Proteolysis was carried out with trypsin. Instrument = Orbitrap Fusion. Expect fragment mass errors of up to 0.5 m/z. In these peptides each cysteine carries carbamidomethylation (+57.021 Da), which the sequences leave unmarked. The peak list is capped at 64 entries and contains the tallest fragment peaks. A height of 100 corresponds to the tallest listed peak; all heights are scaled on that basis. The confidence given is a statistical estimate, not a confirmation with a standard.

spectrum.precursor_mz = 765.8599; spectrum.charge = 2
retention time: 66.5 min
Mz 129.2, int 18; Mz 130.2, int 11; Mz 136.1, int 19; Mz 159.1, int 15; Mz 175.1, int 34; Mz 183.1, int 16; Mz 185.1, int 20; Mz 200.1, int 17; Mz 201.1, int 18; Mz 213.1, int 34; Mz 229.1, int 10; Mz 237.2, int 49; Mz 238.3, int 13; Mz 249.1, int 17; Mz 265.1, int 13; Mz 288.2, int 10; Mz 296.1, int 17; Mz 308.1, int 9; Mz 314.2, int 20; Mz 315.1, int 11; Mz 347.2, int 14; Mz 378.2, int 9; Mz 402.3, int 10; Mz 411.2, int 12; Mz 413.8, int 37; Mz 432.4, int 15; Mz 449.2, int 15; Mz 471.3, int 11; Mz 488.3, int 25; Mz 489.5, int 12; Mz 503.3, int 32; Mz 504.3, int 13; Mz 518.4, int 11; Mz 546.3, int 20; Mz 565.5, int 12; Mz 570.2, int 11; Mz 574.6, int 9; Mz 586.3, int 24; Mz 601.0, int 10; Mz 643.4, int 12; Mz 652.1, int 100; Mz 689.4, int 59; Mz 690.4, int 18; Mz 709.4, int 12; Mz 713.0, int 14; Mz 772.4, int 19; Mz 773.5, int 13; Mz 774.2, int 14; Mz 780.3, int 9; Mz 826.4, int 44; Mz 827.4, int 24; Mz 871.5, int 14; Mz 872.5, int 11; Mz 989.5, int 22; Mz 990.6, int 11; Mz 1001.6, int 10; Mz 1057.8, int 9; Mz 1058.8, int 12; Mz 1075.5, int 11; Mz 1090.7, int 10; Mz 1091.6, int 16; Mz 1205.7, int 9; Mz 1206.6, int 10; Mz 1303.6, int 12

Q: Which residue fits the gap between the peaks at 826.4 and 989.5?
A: The spacing comes out at 163.1. That corresponds to tyrosine (Y), residue mass 163.1.

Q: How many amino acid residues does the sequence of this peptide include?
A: 12 residues long.

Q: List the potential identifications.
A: LDPDTYHWAAWR
Confidence in the match: 0.99

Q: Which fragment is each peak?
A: [(136.1, "immonium Y"), (159.1, "immonium W"), (175.1, "y1+"), (201.1, "a2+"), (229.1, "b2+"), (308.1, "b3-H2O+"), (413.8, "y6++"), (432.4, "y3+"), (503.3, "y4+"), (504.3, "y4+ iso1"), (652.1, "y10++"), (689.4, "y5+"), (690.4, "y5+ iso1"), (709.4, "y11++"), (826.4, "y6+"), (827.4, "y6+ iso1"), (989.5, "y7+"), (990.6, "y7+ iso1"), (1090.7, "y8+"), (1205.7, "y9+")]

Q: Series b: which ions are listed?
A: b2.

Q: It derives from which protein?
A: AMP-dependent synthetase and ligase (MSMEI_5255, I7FS83), residues 368 to 379.

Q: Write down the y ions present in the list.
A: y1, y3, y4, y5, y6, y7, y8, y9, y10 and y11.

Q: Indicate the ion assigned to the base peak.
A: m/z 652.1 is identified as y10++, representing the last 10 residues (PDTYHWAAWR), charge 2+.